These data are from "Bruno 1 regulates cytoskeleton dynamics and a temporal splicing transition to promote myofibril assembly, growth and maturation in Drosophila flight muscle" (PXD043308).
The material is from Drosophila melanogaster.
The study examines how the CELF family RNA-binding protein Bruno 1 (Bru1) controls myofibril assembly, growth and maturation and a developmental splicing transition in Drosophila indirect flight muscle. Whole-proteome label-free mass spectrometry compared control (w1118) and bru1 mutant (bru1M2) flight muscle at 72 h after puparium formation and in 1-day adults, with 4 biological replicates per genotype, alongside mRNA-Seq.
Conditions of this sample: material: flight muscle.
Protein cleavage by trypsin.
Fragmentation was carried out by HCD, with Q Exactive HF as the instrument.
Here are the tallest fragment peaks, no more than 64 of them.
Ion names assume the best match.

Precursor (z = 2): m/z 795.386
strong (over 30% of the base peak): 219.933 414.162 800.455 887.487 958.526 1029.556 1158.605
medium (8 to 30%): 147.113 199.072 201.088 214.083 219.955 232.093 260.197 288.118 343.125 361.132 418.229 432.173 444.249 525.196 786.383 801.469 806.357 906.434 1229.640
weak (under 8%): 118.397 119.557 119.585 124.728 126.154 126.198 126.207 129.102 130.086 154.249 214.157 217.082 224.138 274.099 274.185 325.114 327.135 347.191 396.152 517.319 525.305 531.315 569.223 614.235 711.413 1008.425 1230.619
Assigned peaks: y11 (1029.556), y8 (800.455), y9 (887.487), y10 (958.526), y12 (1158.605), b5-H2O (414.162), b4-H2O (343.125), internal EA (201.088), y4 (418.229), y13 (1229.640), parent-H2O^2 (786.383), b3 (232.093), b4 (361.132), internal SE-H2O (199.072), internal SEA (288.118), b5 (432.173), b3-H2O (214.083), y1 (147.113), y9^2 (444.249), b7-H2O (614.235), y5 (531.315), y1-NH3 (130.086), internal SE (217.082), y3 (347.191), y1-H2O (129.102), internal PTALAA (525.305)
Ranking:
* SGSEAEAASPTALAAEK, 99%
PTMs: none | Theoretical neutral mass: 1588.7580 Da | Explained intensity: 64% | Backbone bonds with an ion: 11 of 16 | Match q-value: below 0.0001 | Protein match: UBX domain-containing protein 4 (anon-WO0172774.24, Q9Y114) | Residues: 211-227 | Order not fixed by the main ion series: S1-S3, P10-A12, A15-E16